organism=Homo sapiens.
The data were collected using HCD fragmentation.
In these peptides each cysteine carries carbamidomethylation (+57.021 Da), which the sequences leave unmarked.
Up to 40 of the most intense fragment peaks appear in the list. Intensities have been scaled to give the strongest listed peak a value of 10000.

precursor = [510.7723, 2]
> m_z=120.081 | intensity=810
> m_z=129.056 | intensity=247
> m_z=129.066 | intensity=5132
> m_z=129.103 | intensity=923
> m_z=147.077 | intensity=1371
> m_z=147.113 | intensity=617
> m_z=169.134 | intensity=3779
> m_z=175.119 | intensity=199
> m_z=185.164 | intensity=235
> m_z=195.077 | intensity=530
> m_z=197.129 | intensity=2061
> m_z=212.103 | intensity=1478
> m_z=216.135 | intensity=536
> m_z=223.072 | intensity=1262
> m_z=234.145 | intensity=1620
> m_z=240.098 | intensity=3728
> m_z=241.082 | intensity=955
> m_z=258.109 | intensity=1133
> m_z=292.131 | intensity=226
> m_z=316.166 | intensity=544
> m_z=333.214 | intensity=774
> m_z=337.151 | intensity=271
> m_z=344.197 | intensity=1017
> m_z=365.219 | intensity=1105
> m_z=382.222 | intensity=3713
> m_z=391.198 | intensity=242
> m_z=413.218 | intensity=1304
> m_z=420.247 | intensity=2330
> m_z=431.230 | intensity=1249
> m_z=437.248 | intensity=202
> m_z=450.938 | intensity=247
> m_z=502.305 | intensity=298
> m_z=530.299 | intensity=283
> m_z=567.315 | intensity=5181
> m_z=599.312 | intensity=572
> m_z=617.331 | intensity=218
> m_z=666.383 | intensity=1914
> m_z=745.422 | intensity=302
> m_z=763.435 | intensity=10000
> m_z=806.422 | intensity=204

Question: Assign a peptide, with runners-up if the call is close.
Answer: EQPVFSVSK
Probability: 0.99

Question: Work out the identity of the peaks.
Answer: 147.113 y1; 234.145 y2; 333.214 y3; 420.247 y4; 567.315 y5; 666.383 y6; 763.435 y7; 382.222 y7++; 258.109 b2; 129.103 y1-H2O; 216.135 y2-H2O; 745.422 y7-H2O; 437.248 y8-H2O++; 240.098 b2-H2O; 241.082 b2-NH3; 337.151 b3-H2O; 169.134 PV-CO internal; 197.129 PV internal; 344.197 PVF internal; 431.230 PVFS internal; 530.299 PVFSV internal; 617.331 PVFSVS internal; 120.081 F immonium

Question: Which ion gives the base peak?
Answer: You are looking at y7 at m/z 763.435, which corresponds to the last 7 residues (PVFSVSK), charge 1+.

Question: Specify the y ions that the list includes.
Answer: y1, y2, y3, y4, y5, y6 and y7.

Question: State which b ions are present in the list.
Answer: b2.

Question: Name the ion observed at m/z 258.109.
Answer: The ion at m/z 258.109 is b2, corresponding to the first 2 residues (EQ), charge 1+.